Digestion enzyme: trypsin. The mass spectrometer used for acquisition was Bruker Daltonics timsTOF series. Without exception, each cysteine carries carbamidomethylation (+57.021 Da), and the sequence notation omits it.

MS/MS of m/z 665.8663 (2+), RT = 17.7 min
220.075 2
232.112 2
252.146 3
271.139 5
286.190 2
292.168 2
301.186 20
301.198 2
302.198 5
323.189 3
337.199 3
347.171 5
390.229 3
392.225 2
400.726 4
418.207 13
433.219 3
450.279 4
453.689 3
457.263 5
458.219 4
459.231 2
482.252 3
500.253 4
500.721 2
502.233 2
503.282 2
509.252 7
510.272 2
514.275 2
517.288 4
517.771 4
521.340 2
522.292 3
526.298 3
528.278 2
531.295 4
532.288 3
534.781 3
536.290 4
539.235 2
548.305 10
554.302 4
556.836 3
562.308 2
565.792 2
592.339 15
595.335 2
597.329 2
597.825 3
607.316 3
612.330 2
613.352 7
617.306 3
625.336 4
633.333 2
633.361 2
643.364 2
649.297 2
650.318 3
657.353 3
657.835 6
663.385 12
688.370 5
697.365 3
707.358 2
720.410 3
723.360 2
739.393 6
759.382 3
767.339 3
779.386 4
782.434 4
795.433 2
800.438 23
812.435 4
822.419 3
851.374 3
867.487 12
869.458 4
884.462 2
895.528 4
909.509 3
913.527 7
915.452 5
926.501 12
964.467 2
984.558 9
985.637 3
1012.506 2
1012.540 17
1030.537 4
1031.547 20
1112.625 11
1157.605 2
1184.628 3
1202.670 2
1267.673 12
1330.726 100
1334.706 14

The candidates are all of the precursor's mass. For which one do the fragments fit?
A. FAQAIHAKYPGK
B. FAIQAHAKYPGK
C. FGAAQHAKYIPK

Answer: A

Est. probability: 0.99
Assigned peaks:
271.139 int(AQA)
301.186 y3
337.199 int(HAK)
347.171 b3
400.726 y7^2
418.207 b4
450.279 int(IHAK)
457.263 y8^2
514.275 b5-NH3
531.295 b5
548.305 y10-NH3^2
592.339 y5
657.353 parent-NH3^2
663.385 y6
739.393 b7
800.438 y7
867.487 b8
913.527 y8
984.558 y9
1012.540 b9-H2O
1030.537 b9
1112.625 y10
1184.628 b11
1330.726 parent